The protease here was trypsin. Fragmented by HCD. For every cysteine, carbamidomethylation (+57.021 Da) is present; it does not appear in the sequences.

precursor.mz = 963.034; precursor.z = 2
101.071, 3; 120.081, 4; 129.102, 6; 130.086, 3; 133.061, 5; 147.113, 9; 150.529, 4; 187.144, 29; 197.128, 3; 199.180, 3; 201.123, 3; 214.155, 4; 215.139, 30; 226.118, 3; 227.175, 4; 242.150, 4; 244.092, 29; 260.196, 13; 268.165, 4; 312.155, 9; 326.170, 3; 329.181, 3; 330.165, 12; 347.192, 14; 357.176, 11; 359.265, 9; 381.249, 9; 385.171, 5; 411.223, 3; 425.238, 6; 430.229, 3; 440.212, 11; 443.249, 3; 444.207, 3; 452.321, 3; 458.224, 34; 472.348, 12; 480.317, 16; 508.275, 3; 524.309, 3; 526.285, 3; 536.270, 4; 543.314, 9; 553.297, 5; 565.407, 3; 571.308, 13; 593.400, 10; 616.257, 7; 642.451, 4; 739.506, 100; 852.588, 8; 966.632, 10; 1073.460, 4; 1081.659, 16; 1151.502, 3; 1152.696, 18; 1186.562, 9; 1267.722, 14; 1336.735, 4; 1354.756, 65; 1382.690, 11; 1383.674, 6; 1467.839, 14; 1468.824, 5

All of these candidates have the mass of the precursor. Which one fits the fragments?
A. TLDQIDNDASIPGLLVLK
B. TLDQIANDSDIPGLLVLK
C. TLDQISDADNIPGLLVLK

Result: C, TLDQISDADNIPGLLVLK.

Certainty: very high
Peak annotations: 101.071 = imm Q | 129.102 = y1-18 | 130.086 = y1-17 | 147.113 = y1 | 187.144 = a2 | 197.128 = b2-18 | 199.180 = internal-LL-28 | 201.123 = internal-IS | 214.155 = internal-QI-28 | 215.139 = b2 | 227.175 = internal-LL | 242.150 = internal-QI | 244.092 = internal-DQ | 260.196 = y2 | 268.165 = internal-IPG | 312.155 = b3-18 | 329.181 = internal-QIS | 330.165 = b3 | 357.176 = internal-LDQ | 359.265 = y3 | 381.249 = internal-IPGL | 430.229 = a4 | 440.212 = b4-18 | 444.207 = internal-DQIS | 458.224 = b4 | 472.348 = y4 | 480.317 = internal-PGLLV | 543.314 = a5 | 553.297 = b5-18 | 571.308 = b5 | 593.400 = internal-PGLLVL | 642.451 = y6 | 739.506 = y7 | 852.588 = y8 | 966.632 = y9 | 1081.659 = y10 | 1152.696 = y11 | 1186.562 = b11 | 1267.722 = y12 | 1336.735 = y13-18 | 1354.756 = y13 | 1467.839 = y14